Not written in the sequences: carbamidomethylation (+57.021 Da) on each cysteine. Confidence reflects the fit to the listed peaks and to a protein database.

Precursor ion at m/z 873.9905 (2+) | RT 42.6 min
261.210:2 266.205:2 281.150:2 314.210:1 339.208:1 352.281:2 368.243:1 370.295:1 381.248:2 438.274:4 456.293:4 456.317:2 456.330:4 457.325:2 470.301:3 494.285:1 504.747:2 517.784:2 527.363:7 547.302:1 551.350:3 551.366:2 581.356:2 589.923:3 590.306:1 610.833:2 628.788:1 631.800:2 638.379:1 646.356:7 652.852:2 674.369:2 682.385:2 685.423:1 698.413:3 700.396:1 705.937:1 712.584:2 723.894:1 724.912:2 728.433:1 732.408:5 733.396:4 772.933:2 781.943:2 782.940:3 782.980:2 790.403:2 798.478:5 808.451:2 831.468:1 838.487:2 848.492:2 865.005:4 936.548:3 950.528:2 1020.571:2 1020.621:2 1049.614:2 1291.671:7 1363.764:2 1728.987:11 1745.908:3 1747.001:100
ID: ALVTALENHAAEAPVLK
How sure: high
Other possibilities: none close
Matched intensity: 24%
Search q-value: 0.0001
Neutral mass: 1745.966 Da
Marked peaks:
261.210 2 unknown
266.205 2 unknown
281.150 2 unknown
314.210 1 unknown
339.208 1 unknown
352.281 2 unknown
368.243 1 unknown
370.295 1 unknown
381.248 2 unknown
438.274 4 b5-H2O+
456.293 4 b5+
456.317 2 y4+
456.330 4 unknown
457.325 2 unknown
470.301 3 unknown
494.285 1 unknown
504.747 2 unknown
517.784 2 unknown
527.363 7 y5+
547.302 1 unknown
551.350 3 b6-H2O+
551.366 2 unknown
581.356 2 unknown
589.923 3 unknown
590.306 1 unknown
610.833 2 b12++
628.788 1 unknown
631.800 2 unknown
638.379 1 y6-H2O+
646.356 7 y12++
652.852 2 unknown
674.369 2 unknown
682.385 2 unknown
685.423 1 unknown
698.413 3 b7+
700.396 1 unknown
705.937 1 unknown
712.584 2 unknown
723.894 1 y14-NH3++
724.912 2 unknown
728.433 1 unknown
732.408 5 y14++
733.396 4 unknown
772.933 2 y15-H2O++
781.943 2 y15++
782.940 3 unknown
782.980 2 unknown
790.403 2 unknown
798.478 5 y8+
808.451 2 unknown
831.468 1 unknown
838.487 2 y16++
848.492 2 unknown
865.005 4 precursor-H2O++
936.548 3 unknown
950.528 2 unknown
1020.571 2 b10+
1020.621 2 unknown
1049.614 2 unknown
1291.671 7 b13+
1363.764 2 unknown
1728.987 11 unknown
1745.908 3 unknown
1747.001 100 unknown

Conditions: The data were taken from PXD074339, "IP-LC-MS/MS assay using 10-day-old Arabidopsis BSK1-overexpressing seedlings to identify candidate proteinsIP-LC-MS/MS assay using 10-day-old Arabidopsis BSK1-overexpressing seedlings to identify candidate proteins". Taxonomy: Arabidopsis thaliana. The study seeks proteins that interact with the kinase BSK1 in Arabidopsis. Experimental condition: material: seedlings; time: 10 days; extract: anti-GFP immunoprecipitation. Enzymatic digestion was performed using trypsin. The instrument was timsTOF Pro, and the fragmentation method was CID.